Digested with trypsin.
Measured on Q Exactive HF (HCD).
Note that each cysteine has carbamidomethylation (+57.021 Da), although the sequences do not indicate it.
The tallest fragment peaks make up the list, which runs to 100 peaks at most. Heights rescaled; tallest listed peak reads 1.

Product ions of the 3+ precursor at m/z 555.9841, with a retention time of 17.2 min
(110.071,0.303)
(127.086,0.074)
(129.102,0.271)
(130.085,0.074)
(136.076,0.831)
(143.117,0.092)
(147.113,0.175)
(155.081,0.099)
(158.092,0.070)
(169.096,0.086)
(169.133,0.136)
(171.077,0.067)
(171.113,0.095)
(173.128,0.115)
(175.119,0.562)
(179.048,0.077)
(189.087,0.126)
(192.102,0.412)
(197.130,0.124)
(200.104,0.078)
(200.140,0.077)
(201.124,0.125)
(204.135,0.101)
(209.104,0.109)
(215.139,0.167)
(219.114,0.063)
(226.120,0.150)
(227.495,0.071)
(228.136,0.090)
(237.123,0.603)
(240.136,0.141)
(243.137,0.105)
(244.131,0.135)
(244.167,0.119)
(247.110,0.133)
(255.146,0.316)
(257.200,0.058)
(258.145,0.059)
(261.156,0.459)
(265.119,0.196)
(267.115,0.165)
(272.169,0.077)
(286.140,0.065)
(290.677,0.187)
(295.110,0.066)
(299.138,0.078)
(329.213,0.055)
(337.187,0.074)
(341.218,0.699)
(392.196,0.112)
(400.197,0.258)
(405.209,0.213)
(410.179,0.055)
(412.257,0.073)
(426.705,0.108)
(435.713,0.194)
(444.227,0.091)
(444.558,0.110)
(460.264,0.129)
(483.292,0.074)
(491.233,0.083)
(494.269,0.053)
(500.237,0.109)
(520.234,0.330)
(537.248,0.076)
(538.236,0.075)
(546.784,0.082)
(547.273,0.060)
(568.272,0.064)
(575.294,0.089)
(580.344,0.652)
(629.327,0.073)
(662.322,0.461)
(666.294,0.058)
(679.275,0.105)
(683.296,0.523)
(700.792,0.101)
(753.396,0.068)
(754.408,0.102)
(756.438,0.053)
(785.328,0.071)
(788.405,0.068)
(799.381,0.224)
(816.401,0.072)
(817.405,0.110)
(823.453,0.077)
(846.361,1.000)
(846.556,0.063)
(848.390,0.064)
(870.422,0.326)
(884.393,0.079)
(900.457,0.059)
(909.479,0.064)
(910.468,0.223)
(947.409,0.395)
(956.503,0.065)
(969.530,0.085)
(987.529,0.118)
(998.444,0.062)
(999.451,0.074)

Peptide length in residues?
It has 17 residues.

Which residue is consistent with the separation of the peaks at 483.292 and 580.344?
Subtraction gives 97.052, which matches the residue mass of proline (P) (97.053).

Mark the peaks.
b2²⁺ at 129.10, y1-NH3 at 130.09, y1 at 147.11, y3²⁺ at 171.11, y2 at 244.17, b2 at 257.20, y6²⁺ at 290.68, y3 at 341.22, y4 at 412.26, y5 at 483.29, b10²⁺ at 494.27, y6 at 580.34, b7 at 756.44, b10-H2O at 969.53, b10 at 987.53

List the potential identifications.
KKPMSLASGSVPAAPPK 0.99